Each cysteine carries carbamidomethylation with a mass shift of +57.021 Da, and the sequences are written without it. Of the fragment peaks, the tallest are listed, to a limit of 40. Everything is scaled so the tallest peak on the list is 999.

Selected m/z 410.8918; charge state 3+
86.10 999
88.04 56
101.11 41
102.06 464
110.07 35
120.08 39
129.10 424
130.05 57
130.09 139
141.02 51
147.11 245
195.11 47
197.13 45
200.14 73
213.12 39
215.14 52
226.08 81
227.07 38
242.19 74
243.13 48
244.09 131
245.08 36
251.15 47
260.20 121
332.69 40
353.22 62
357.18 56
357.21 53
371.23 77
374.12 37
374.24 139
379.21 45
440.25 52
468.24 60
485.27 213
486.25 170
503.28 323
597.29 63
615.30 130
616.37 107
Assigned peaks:
147.11	y_1 +K
260.20	y_2 +L
374.24	y_3 +N
503.28	y_4 +E
616.37	y_5 +L
242.19	b_2 +KL
371.23	b_3 +E
486.25	b_4 +D
615.30	b_5 +E
129.10	y_1-H2O
130.09	y_1-NH3
357.21	y_3-NH3
485.27	y_4-H2O
353.22	b_3-H2O
468.24	b_4-H2O
597.29	b_5-H2O
101.11	a_1
215.14	int(LE-CO)
226.08	int(EN-H2O)
227.07	int(ED-H2O)
243.13	int(LE)
244.09	int(EN)
245.08	int(ED)
357.18	int(LEN)
374.12	int(EDE)
86.10	imm(L/I)
88.04	imm(D)
102.06	imm(E)
Rank 1: KLEDELENLK (confidence 0.99)
PTMs: none
Elemental formula: C53H91N13O20
Calculated monoisotopic mass: 1229.6503 Da
Explained intensity: 89%
Bond coverage: 8 of 9
Protein's organism: Roseburia intestinalis
Neutral mass: 1229.654 Da
Order not shown by the fragments: K1-L2

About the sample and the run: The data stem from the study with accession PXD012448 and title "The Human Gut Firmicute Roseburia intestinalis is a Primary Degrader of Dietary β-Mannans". Biological source: Roseburia intestinalis L1-82. The study asks how the gut Firmicute Roseburia intestinalis degrades dietary β-mannans. Cultures grown on YCFA with glucose or acetylated galactoglucomannan (AcGGM) as sole carbon source were compared by label-free proteomics of gel-fractionated proteins. enzyme=trypsin. Fragmentation by HCD; spectra measured on Q Exactive.